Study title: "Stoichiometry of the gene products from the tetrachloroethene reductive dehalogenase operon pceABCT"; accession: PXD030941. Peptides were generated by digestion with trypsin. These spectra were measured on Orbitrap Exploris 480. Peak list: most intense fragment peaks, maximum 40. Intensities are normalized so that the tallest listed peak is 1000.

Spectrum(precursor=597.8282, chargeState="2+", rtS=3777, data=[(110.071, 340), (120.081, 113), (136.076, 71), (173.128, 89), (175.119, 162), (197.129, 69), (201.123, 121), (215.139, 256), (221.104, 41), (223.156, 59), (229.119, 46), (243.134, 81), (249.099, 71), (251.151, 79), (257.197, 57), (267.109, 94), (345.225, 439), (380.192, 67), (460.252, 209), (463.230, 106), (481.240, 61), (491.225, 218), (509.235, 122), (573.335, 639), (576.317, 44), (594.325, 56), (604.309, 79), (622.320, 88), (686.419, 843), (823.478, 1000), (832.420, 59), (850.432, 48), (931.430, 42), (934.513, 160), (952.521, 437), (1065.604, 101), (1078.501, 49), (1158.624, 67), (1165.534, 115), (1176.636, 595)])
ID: ELEHLIDGLR (confidence 0.99)
Calculated monoisotopic mass: 1193.6404 Da
Mass error: +1.2 ppm
Explained intensity: 80%
Backbone bonds with an ion: 8 of 9
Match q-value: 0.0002
Neutral mass: 1193.642 Da
Residues whose order the peaks leave open: G8-L9
Marked peaks:
- 110.071: imm(H)
- 175.119: y1+
- 201.123: internal-ID-CO
- 215.139: a2+
- 223.156: internal-HL-CO
- 229.119: internal-ID
- 243.134: b2+
- 249.099: internal-EH-H2O
- 251.151: internal-HL
- 267.109: internal-EH
- 345.225: y3+
- 380.192: internal-LEH
- 460.252: y4+
- 481.240: a4+
- 491.225: b4-H2O+
- 509.235: b4+
- 573.335: y5+
- 594.325: a5+
- 604.309: b5-H2O+
- 622.320: b5+
- 686.419: y6+
- 823.478: y7+
- 832.420: b7-H2O+
- 850.432: b7+
- 934.513: y8-H2O+
- 952.521: y8+
- 1065.604: y9+